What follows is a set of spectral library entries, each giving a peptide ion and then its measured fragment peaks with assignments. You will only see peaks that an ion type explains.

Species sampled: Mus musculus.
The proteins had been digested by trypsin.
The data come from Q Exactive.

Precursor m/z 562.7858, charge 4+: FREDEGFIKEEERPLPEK
227.102 65 PE internal
373.207 369 y3
418.895 152 y10³⁺
434.747 326 y7²⁺
456.590 152 y11³⁺
524.621 239 y13³⁺
548.242 348 b4
555.932 217 b13³⁺
558.535 239 p-NH3⁴⁺
583.341 65 y5
619.324 174 y10-NH3²⁺
625.977 673 b15³⁺
627.837 999 y10²⁺
658.322 65 b16³⁺
677.292 304 b5
684.378 326 y11²⁺
701.339 717 b17³⁺
734.310 782 b6
786.418 65 y13²⁺
853.382 217 a7
881.376 977 b7
966.469 217 a8
994.462 434 b8
997.526 87 y8
1108.570 152 y9-H2O
1126.580 217 y9
Estimated probability: 99%

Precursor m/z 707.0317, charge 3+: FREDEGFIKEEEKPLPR
175.119 220 y1
482.309 589 y4
548.246 310 b4
563.317 260 y9²⁺
617.300 90 b10-H2O²⁺
626.308 230 b10²⁺
677.286 210 b5
690.824 180 b11²⁺
734.311 470 b6
739.450 220 y6
755.349 170 b12²⁺
819.392 330 b13²⁺
868.490 370 y7
881.379 999 b7
908.461 80 y15²⁺
966.466 410 a8
994.464 899 b8
997.531 420 y8
1125.630 190 y9
Estimated probability: 99%

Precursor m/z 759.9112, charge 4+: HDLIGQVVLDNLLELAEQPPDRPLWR
215.140 60 LE-CO internal
229.118 60 DL internal
243.133 70 LE internal
253.094 80 b2
332.674 60 b6²⁺
343.161 150 LDN internal
366.178 70 b3
382.208 80 b7²⁺
431.743 140 b8²⁺
479.261 130 b4
488.284 60 b9²⁺
518.788 140 y8²⁺
571.339 70 y4
582.818 120 y9²⁺
602.820 70 b11²⁺
647.339 190 y10²⁺
659.363 330 b12²⁺
664.342 400 b6
682.857 509 y11²⁺
727.438 100 y5
739.399 549 y12²⁺
763.409 609 b7
795.413 100 y13-NH3²⁺
803.921 999 y13²⁺
860.463 979 y14²⁺
862.478 450 b8
917.008 100 y15²⁺
1019.540 80 y8-NH3
1088.080 310 y18²⁺
1090.590 120 b10
1204.630 230 b11
1317.720 100 b12
Estimated probability: 99%